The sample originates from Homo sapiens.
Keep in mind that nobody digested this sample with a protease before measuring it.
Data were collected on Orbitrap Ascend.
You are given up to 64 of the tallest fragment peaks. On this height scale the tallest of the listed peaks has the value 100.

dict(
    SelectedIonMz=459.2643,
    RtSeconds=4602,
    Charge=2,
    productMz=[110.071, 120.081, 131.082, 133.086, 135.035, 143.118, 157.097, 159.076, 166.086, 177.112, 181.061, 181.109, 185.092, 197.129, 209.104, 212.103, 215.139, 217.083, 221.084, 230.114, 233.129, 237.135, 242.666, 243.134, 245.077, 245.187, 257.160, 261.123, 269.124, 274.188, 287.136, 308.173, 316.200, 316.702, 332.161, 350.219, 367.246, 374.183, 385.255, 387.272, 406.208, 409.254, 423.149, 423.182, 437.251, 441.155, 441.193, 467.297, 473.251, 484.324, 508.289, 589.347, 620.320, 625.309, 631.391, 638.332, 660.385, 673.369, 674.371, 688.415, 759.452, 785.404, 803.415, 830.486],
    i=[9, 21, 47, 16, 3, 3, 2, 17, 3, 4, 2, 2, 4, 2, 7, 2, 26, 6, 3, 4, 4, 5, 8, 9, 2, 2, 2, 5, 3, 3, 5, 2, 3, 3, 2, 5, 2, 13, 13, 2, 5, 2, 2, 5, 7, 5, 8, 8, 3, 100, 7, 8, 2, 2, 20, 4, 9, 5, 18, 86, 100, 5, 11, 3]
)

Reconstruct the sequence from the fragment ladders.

The neutral mass of the precursor (m/z 459.2643, 2+) is 916.514 Da.

y-ion series, C-terminus onward, starting at 19.018 (water plus a proton):
y2 274.188: +255.170 = tentatively R + V, order unknown
y3 387.272: +113.084 = L/I
y4 484.324: +97.052 = P
y5 631.391: +147.067 = F
y6 688.415: +57.024 = G
y7 759.452: +71.037 = A
y8 830.486: +71.034 = A
From the last y ion up to MH+: 87.04 = S

Starting from a proton (1.007), the b series reads from the N-terminus:
b2 159.076: +158.069 = tentatively A + S, or G + T, order unknown
b3 230.114: +71.038 = A
b4 287.136: +57.022 = G

Putting the steps together: SAAGFPL[255.170]. This is not a full sequence. L = Leu or Ile.

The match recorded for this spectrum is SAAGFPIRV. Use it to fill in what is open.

RV accounts for the 255.170 gap (calc. 255.170).
The whole peptide comes to 916.513 Da, against 916.514 measured.

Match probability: 0.99
Marked peaks:
274.19,y2 +RV
387.27,y3 +I
484.32,y4 +P
242.67,y4++
631.39,y5 +F
316.20,y5++
688.42,y6 +G
759.45,y7 +A
830.49,y8 +A
159.08,b2 +SA
230.11,b3 +A
287.14,b4 +G
257.16,y2-NH3
467.30,y4-NH3
212.10,b3-H2O
269.12,b4-H2O
131.08,a2
367.25,internal PIR
120.08,imm F